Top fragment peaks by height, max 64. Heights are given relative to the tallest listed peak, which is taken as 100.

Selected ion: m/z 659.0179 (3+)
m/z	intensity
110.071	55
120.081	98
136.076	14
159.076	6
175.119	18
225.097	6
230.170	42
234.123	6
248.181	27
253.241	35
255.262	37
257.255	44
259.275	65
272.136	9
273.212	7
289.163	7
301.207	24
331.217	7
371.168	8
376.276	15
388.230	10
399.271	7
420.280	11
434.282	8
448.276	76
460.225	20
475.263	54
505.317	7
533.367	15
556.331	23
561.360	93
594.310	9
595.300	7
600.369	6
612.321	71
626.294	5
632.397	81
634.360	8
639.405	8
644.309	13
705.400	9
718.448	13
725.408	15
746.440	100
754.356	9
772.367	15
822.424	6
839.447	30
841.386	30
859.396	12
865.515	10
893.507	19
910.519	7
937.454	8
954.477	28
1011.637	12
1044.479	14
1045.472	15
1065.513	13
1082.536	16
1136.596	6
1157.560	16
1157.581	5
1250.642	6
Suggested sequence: [+229.1629]-AFIANFQDNLHSVNR
Est. probability: 0.99
Also possible: nothing close
PTMs: a TMT 6/10/11-plex tag on the N-terminus; Monoisotopic mass: 1974.0274 Da; Precursor mass error: +2.2 ppm; Explained intensity: 65%; Bonds covered: 14 of 14; Protein: Mediator of RNA polymerase II transcription subunit 27 (Med27, Q9DB40); Organism: Mus musculus
Peak identities:
110.071: Imm-H
120.081: Imm-F
175.119: y1
225.097: internal-HS
230.170: intact tag
272.136: y2-NH3
273.212: a1
289.163: y2
301.207: b1
388.230: y3
420.280: a2
448.276: b2
475.263: y4
533.367: a3
561.360: b3
594.310: y5-H2O
595.300: y5-NH3
612.321: y5
632.397: b4
718.448: a5
725.408: y6
746.440: b5
822.424: y7-NH3
839.447: y7
865.515: a6
893.507: b6
937.454: y8-NH3
954.477: y8
1065.513: y9-NH3
1082.536: y9
1136.596: b8
1250.642: b9

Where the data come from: The sample was sourced from Mus musculus. Sample details: material: small intestinal organoids. Digested with trypsin. The instrument in this experiment was Orbitrap Exploris 480.